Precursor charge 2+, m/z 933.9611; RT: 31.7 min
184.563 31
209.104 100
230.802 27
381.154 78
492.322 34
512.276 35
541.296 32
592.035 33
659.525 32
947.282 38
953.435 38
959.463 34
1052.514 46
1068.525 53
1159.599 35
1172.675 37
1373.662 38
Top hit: HAGDLGSSEVVTTTYTTK, probability 90%
PTMs: none; Chemical formula: C79H127N21O31; Error: +3.7 ppm; Share of listed intensity explained: 46%; Backbone bonds with an ion: 6 of 17; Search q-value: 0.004; Measured neutral mass: 1865.908 Da
Labelled peaks:
209.104 b2
381.154 b4
512.276 y4
953.435 b10
1052.514 b11
1373.662 y13

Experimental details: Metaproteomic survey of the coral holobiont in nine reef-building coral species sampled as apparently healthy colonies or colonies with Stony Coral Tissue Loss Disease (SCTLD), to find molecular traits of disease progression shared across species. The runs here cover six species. Experimental condition: organism: Pseudodiploria strigosa; material: coral nubbin (tissue with skeleton). Digestion protease: trypsin. Instrument used: Orbitrap Fusion Lumos.